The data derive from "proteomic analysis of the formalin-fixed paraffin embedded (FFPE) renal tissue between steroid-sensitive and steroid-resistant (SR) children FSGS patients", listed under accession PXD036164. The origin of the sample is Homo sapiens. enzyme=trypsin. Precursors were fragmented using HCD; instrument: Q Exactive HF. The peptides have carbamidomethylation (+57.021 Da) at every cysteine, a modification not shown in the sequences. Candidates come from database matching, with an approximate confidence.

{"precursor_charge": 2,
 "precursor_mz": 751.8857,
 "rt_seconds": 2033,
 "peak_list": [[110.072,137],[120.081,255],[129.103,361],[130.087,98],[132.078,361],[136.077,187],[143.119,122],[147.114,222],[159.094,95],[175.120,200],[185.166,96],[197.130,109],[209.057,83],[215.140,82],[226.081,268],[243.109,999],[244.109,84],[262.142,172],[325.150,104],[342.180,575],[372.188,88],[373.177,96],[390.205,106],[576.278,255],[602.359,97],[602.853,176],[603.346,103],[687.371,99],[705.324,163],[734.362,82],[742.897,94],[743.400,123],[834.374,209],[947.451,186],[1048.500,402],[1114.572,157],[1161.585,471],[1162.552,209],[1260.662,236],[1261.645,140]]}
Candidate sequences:
  NQVLTLEEWQDK (prob. 99%)
Chemical formula: C66H103N17O23; Theoretical neutral mass: 1501.7413 Da; Intensity explained: 65%; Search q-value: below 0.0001; From protein: Thiopurine S-methyltransferase (TPMT, P51580); Protein positions: 21-32; Observed mass: 1501.757 Da; Order not shown by the fragments: N1-Q2
Peak labels: 129.103 (y1-H2O); 130.087 (y1-NH3); 147.114 (y1); 159.094 (imm. W); 197.130 (int. LT-H2O); 215.140 (int. LT); 226.081 (b2-NH3); 243.109 (b2); 262.142 (y2); 325.150 (b3-NH3); 342.180 (b3); 372.188 (y3-H2O); 373.177 (y3-NH3); 390.205 (y3); 576.278 (y4); 705.324 (y5); 834.374 (y6); 947.451 (y7); 1048.500 (y8); 1161.585 (y9); 1260.662 (y10)